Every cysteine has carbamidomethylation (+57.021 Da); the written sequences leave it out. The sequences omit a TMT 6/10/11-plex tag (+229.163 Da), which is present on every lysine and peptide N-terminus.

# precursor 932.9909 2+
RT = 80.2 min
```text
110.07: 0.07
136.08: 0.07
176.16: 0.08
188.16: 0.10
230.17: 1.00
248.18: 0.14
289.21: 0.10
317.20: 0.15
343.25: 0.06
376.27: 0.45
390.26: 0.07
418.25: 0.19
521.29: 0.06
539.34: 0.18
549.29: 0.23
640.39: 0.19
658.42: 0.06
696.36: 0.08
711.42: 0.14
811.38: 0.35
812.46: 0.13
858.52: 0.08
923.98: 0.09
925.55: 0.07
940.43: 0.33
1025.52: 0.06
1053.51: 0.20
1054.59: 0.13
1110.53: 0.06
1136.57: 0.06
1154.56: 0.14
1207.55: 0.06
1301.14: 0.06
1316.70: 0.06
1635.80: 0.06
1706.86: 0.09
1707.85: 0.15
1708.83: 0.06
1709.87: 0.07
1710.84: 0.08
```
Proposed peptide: STMFDELTATYK
ID confidence: 99%
Other contenders: none found
Mods: only the fixed ones
Molecular formula: C78[13C]8H135N15[15N]2O26S
Mass error: -1.2 ppm
Share of listed intensity explained: 76%
Bonds covered: 11 of 11
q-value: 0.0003
Cleavage: one end was not made by the enzyme
Order taken from the database: none
Marked peaks:
376.27 y1
539.34 y2
640.39 y3
711.42 y4
812.46 y5
925.55 y6
1054.59 y7
317.20 b1
418.25 b2
549.29 b3
696.36 b4
811.38 b5
940.43 b6
1053.51 b7
1154.56 b8
289.21 a1
390.26 a2
521.29 a3
1025.52 a7
923.98 prec-H2O++
136.08 Y immonium
230.17 cleaved tag

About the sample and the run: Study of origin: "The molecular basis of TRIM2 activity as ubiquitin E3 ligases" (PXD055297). The study covers Homo sapiens and Mus musculus. Experimental condition: method: TMT isobaric labelling, high pH reversed-phase fractionation, nanoLC-MS/MS DDA; fraction: fraction 3. Protease for the digest: trypsin. Tandem mass spectra were obtained by HCD.